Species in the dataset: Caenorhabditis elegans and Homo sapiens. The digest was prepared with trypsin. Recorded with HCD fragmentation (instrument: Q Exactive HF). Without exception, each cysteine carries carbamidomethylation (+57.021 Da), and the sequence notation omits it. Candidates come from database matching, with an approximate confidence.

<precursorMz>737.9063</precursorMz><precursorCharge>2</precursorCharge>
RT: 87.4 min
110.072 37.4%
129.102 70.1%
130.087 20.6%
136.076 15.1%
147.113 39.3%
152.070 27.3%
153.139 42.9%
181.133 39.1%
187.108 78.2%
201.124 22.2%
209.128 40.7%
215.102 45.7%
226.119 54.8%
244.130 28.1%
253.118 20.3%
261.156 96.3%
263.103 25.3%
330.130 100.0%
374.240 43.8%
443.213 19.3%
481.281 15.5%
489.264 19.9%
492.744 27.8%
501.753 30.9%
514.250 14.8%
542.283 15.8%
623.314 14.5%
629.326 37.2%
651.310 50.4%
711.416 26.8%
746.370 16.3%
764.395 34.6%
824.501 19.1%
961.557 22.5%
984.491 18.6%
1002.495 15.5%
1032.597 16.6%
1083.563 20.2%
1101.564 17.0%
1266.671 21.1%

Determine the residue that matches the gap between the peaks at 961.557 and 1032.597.
The two peaks differ by 71.040; this matches alanine (A), residue mass 71.037.

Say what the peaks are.
147.113 y1; 261.156 y2; 374.240 y3; 711.416 y6; 824.501 y7; 961.557 y8; 481.281 y8++; 1032.597 y9; 215.102 b2; 330.130 b3; 443.213 b4; 514.250 b5; 651.310 b6; 764.395 b7; 1002.495 b9; 501.753 b9++; 1101.564 b10; 129.102 y1-H2O; 130.087 y1-NH3; 244.130 y2-NH3; 984.491 b9-H2O; 492.744 b9-H2O++; 1083.563 b10-H2O; 542.283 b10-H2O++; 187.108 a2; 623.314 a6; 201.124 internal TV; 110.072 immonium H

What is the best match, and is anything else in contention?
1) DVDLAHIHTVINK - 0.99

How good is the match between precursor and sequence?
With a calculated m/z of 737.9043, the error comes to +2.8 ppm.

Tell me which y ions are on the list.
y1, y2, y3, y6, y7, y8 and y9.

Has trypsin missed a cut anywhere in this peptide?
Count: 0.

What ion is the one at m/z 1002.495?
What appears at m/z 1002.495 is b9, namely the first 9 residues (DVDLAHIHT), charge 1+.